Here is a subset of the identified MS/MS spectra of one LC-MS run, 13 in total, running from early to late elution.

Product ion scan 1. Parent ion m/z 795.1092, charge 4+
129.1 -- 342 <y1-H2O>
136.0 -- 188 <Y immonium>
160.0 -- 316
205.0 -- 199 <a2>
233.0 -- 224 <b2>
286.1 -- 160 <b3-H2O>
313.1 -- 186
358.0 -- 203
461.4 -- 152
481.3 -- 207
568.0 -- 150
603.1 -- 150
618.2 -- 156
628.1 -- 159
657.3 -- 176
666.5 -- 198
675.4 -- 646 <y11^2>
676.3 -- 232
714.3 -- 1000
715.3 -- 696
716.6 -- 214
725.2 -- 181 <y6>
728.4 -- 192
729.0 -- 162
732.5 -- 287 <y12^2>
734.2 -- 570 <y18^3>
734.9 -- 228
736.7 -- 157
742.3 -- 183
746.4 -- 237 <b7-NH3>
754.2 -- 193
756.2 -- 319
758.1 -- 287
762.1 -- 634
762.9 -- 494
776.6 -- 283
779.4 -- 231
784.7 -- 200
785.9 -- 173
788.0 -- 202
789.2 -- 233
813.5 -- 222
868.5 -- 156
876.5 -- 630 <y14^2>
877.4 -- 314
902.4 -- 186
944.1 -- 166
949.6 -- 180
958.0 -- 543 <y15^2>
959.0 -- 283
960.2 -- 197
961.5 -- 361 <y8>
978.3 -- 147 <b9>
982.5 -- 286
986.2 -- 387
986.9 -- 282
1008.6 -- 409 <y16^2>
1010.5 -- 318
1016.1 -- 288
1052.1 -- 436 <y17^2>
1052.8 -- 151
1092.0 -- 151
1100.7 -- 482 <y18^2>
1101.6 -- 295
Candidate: MTADKDTQSPSTYC[Carbamidomethyl]QNPQYHVHQQNAK
Confidence: 99%
Modifications: carbamidomethylation on C14
Cleavages seen: 10 of 26
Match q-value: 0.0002

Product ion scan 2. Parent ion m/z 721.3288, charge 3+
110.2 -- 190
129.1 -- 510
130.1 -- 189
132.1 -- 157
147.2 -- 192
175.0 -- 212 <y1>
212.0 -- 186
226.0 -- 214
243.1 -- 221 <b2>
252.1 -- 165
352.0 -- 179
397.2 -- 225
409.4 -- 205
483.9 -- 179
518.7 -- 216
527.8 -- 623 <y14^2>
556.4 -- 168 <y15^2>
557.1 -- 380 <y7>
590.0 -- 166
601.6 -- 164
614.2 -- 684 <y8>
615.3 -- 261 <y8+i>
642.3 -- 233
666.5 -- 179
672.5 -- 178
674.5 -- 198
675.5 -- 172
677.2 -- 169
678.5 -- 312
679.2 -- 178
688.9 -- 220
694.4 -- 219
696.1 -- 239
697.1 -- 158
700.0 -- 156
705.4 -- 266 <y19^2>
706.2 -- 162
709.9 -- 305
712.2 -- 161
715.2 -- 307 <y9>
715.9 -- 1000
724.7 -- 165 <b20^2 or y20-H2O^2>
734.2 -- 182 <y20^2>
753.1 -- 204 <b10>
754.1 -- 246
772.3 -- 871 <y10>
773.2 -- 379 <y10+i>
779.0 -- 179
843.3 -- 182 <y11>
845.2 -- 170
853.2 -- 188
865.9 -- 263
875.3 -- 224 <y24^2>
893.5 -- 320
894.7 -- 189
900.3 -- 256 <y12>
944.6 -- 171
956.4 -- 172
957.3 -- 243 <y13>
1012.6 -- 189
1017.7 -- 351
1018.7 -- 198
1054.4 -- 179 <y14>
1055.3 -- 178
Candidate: NQGGGPGGAGPSGGGPGGAGTGGGGPGGR
Confidence: 99%
Modifications: none
Cleavages seen: 14 of 28
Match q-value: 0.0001

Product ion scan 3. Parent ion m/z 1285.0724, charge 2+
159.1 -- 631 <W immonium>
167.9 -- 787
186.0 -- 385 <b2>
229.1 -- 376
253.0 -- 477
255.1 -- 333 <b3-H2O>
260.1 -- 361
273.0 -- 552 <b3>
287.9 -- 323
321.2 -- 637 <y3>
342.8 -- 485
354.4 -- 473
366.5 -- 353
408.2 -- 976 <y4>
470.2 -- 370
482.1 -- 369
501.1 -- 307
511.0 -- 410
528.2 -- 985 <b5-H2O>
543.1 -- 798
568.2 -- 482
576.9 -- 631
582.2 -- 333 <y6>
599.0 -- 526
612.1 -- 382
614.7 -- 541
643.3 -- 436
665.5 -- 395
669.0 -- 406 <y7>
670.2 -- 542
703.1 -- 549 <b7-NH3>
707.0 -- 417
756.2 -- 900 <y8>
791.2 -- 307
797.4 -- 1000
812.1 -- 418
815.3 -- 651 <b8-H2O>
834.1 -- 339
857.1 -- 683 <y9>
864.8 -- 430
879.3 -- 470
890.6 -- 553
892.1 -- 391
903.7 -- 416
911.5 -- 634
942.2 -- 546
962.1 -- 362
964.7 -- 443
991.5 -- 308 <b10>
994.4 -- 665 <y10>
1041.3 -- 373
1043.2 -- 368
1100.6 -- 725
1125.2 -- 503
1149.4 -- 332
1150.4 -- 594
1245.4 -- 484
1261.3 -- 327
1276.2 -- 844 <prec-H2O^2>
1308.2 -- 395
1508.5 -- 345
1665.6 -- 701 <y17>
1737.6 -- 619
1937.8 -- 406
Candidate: NASSWSSLASANSPQSHTSSSSSSSK
Confidence: 90%
Modifications: none
Cleavages seen: 11 of 25
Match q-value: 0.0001

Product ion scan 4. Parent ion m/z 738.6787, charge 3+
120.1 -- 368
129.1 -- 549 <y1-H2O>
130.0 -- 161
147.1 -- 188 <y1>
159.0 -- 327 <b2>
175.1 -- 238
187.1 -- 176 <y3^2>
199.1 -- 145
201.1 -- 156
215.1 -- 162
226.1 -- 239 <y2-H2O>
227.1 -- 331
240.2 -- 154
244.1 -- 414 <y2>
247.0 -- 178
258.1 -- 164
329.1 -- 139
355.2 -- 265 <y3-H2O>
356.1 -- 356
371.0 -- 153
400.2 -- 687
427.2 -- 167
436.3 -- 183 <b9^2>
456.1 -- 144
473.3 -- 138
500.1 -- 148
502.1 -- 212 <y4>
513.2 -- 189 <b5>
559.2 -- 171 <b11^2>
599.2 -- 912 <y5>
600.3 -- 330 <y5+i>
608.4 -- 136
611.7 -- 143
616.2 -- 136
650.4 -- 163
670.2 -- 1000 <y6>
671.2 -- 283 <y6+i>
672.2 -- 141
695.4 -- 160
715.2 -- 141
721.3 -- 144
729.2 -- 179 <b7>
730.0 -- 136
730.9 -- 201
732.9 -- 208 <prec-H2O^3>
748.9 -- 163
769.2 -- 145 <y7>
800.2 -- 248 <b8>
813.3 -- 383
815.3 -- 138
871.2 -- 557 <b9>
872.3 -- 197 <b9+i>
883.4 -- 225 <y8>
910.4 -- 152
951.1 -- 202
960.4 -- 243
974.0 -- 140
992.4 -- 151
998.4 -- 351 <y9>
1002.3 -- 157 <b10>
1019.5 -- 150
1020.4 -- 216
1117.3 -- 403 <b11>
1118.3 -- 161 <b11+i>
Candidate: SAEKPTDAAMDVDNVAPEEPK
Confidence: 99%
Modifications: none
Cleavages seen: 16 of 20
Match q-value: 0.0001

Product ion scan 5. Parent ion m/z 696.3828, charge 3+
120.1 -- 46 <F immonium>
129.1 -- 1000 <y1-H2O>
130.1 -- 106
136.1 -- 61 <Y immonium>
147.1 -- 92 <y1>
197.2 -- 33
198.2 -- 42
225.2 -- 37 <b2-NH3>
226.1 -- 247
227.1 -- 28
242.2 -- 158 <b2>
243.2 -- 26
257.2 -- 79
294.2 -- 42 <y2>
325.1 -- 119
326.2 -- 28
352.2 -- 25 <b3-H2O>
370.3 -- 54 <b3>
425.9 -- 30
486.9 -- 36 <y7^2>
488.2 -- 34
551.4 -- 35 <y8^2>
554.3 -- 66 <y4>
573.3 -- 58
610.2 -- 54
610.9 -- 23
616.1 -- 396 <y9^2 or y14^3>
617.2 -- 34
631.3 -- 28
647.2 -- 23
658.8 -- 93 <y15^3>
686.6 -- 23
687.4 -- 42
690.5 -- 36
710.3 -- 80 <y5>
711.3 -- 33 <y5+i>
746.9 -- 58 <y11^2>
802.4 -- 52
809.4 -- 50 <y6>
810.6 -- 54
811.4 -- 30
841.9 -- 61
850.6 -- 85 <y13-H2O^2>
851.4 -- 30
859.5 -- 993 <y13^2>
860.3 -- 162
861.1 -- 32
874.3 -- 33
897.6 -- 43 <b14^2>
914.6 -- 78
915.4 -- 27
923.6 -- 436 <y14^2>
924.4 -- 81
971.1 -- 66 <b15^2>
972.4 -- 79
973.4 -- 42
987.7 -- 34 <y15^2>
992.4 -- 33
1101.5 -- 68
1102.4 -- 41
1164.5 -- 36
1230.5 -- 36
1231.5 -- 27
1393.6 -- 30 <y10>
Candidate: LKKPQVYEEYVRPYFK
Confidence: 99%
Modifications: none
Cleavages seen: 12 of 15
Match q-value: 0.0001

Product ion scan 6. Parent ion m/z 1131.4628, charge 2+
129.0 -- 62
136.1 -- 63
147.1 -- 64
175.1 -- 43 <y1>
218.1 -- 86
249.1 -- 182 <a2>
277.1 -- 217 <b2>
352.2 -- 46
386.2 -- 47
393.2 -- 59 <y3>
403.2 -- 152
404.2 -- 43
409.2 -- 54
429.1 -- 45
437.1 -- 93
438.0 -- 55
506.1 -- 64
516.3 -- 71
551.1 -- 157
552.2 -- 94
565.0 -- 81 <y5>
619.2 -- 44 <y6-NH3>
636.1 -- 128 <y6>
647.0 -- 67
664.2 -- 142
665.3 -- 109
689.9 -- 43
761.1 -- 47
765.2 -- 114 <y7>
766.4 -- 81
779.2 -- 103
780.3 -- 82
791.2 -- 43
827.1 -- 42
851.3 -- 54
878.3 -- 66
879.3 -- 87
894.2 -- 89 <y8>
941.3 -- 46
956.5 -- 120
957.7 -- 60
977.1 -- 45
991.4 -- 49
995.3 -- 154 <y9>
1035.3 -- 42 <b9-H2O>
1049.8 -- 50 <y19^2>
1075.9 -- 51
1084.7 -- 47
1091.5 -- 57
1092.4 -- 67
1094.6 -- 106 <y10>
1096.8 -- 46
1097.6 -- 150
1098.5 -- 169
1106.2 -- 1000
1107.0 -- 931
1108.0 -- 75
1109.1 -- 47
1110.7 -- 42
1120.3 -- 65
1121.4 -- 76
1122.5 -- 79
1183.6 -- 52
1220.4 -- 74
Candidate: YLLSDAC[Carbamidomethyl]DDDVTEEAGDSMR
Confidence: 99%
Modifications: carbamidomethylation on C7
Cleavages seen: 10 of 19
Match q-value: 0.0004

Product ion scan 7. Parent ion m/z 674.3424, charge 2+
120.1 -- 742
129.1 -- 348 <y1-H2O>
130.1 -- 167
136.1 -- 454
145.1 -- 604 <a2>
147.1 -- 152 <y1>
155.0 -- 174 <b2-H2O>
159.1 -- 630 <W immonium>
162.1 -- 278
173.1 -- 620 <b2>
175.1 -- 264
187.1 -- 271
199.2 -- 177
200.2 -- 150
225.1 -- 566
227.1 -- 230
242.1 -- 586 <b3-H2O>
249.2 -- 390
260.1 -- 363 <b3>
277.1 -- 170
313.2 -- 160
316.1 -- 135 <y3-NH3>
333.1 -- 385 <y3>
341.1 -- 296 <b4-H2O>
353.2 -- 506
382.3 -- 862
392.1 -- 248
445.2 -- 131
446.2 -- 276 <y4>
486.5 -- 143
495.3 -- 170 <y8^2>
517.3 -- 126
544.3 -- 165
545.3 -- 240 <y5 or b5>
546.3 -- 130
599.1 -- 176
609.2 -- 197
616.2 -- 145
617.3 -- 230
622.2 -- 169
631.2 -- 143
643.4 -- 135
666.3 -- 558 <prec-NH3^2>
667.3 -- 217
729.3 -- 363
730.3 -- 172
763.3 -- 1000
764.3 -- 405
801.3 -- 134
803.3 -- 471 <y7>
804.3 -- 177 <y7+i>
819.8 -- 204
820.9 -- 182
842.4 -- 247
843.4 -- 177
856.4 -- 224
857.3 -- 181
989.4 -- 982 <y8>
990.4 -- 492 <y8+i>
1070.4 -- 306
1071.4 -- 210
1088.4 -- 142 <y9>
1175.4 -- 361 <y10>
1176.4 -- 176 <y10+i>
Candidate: TASVWEEVIGEK
Confidence: 99%
Modifications: none
Cleavages seen: 7 of 11
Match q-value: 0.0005

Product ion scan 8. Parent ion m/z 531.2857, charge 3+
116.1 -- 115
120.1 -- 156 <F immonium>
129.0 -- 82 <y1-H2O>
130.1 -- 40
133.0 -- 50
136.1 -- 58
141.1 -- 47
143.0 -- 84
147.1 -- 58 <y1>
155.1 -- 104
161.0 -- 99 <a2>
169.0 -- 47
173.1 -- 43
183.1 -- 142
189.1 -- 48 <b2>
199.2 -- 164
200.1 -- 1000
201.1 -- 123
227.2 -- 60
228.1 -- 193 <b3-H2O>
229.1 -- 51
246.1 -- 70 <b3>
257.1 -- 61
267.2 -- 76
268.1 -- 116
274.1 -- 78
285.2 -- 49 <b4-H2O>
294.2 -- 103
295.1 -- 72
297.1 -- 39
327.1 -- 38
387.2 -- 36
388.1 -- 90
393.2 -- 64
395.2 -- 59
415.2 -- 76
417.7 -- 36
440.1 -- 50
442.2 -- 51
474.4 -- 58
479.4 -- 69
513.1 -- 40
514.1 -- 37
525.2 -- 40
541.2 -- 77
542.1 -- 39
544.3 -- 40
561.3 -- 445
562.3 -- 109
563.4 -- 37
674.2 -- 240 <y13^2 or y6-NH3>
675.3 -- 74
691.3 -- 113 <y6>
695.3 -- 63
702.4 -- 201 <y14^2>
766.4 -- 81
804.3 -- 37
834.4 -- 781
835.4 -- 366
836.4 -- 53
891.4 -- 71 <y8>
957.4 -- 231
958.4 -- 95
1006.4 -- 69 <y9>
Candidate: STGGGLLDSLFGRPSK
Confidence: 99%
Modifications: none
Cleavages seen: 6 of 15
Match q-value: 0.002

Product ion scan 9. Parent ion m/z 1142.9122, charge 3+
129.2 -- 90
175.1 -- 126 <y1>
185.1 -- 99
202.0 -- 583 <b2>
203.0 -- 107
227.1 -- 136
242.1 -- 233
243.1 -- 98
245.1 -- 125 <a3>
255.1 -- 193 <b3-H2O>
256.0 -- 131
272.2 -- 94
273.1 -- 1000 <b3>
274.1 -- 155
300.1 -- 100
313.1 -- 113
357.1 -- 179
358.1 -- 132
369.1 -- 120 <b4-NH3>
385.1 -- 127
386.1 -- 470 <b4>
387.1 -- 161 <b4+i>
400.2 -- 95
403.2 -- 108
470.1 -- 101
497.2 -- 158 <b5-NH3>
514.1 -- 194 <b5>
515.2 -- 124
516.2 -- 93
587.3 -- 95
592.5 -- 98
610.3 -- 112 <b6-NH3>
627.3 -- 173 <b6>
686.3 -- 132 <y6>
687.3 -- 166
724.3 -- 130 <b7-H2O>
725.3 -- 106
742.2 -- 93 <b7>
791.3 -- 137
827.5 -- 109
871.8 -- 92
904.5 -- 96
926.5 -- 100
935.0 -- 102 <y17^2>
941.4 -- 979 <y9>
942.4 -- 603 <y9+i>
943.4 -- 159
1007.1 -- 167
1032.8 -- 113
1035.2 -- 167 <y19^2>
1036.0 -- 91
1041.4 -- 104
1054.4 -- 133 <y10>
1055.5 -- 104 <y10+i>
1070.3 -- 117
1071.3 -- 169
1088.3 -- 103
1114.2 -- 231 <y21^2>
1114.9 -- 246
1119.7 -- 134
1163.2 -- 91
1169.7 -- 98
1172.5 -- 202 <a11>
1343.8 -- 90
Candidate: NSALQLDLDDDSASLQSQDIDKLPGTPTSILR
Confidence: 99%
Modifications: none
Cleavages seen: 13 of 31
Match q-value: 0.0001

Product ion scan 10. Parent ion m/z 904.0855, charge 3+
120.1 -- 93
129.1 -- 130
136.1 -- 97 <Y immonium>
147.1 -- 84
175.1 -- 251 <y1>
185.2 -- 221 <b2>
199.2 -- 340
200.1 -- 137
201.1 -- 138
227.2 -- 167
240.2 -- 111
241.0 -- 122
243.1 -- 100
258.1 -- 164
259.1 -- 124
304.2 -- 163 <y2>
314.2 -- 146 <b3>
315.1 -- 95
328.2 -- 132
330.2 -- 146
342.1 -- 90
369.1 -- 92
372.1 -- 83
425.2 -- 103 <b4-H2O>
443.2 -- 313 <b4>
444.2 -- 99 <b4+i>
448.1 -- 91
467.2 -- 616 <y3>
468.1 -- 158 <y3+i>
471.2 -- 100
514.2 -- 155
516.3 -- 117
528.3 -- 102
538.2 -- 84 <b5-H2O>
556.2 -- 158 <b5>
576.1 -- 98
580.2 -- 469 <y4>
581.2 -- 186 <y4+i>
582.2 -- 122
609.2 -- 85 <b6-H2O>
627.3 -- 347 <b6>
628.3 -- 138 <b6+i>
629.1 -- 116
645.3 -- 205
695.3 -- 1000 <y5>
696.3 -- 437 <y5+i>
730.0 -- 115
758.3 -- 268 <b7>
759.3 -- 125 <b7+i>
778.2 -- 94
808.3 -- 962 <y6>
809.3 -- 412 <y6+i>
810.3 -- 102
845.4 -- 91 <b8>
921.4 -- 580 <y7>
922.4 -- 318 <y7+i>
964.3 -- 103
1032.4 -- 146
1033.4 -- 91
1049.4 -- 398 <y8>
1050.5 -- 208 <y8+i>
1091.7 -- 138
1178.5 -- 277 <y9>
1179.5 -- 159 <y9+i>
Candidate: LAEELAMSEEDDAQEQLIDIYER
Confidence: 99%
Modifications: none
Cleavages seen: 16 of 22
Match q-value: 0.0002

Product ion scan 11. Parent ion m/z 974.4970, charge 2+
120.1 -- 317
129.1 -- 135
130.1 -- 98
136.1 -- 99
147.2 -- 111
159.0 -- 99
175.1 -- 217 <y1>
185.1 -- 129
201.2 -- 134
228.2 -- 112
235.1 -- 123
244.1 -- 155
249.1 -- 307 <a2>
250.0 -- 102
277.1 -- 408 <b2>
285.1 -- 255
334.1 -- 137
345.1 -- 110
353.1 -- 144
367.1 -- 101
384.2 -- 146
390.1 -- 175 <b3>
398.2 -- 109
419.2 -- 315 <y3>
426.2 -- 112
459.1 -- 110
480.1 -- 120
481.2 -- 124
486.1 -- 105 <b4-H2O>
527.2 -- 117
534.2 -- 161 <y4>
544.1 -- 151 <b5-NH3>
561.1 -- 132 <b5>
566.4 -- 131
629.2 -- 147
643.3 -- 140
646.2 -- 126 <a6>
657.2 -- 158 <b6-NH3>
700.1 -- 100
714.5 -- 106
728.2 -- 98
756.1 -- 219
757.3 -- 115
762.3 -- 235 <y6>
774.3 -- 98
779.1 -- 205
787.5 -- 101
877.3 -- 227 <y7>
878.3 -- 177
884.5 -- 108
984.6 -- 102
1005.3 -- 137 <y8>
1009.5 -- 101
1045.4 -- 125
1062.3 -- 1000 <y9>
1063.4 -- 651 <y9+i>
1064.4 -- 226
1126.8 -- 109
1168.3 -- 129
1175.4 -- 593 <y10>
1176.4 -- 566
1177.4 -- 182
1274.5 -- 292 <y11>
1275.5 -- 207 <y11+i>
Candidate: FELNGLVIGQDEVDIMR
Confidence: 99%
Modifications: none
Cleavages seen: 12 of 16
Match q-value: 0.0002

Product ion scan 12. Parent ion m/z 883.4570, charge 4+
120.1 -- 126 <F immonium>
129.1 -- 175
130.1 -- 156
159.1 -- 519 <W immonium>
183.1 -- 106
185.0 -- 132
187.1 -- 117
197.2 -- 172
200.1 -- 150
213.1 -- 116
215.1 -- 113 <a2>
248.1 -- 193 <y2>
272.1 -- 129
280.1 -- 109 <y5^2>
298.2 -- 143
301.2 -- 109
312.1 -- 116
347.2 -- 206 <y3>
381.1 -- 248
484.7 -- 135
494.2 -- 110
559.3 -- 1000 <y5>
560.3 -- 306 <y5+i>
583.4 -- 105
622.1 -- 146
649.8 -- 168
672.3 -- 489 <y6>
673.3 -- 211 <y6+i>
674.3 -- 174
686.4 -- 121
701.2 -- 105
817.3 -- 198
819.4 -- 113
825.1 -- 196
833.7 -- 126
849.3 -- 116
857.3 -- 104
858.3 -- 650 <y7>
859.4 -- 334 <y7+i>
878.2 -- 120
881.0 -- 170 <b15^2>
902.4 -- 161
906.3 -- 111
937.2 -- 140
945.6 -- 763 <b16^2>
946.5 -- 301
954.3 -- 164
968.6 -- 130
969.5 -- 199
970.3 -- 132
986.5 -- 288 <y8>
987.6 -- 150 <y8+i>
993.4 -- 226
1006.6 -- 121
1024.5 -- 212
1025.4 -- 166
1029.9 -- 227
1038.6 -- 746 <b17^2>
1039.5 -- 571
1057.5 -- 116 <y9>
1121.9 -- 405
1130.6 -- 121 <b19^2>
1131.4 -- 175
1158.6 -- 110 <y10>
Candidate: KNTPFLYDLVM[Oxidation]THALEWPSLTAQWLPDVTK
Confidence: 90%
Modifications: oxidation on M11
Cleavages seen: 12 of 29
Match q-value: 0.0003

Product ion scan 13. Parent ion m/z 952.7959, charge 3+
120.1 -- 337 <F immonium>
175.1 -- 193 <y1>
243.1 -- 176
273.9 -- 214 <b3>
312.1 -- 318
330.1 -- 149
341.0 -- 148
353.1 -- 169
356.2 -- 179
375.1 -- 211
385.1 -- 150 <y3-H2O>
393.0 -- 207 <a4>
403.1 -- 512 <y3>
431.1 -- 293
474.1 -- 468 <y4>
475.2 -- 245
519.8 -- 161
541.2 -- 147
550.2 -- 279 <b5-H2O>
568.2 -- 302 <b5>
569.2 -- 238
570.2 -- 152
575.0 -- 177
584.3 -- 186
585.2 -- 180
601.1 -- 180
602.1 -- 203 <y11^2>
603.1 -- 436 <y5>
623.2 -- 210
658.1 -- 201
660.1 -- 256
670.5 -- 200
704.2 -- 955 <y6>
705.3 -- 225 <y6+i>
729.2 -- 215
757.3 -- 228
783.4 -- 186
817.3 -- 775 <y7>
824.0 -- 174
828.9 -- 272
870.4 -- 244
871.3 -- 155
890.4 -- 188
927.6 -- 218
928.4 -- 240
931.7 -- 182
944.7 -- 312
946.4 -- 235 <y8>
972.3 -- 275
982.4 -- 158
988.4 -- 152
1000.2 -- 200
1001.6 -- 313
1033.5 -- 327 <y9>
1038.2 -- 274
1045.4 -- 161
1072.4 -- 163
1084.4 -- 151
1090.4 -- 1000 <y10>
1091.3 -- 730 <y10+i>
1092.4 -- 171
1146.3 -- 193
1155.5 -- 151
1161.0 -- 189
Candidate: EGSFFPGFEVAGVIESLGSEITEANNR
Confidence: 90%
Modifications: none
Cleavages seen: 12 of 26
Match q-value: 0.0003

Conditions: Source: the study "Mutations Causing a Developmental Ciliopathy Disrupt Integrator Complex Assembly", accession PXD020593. Species in the dataset: Drosophila melanogaster and Homo sapiens. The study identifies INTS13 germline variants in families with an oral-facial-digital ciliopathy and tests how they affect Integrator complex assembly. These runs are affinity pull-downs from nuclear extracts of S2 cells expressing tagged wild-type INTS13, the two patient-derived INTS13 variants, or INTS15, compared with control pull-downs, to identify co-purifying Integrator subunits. Recorded for this sample: strain: S2. Proteins were subjected to digestion with trypsin. The measurements were made on Orbitrap Fusion. MS2 resolution: low (0.5 m/z tolerance).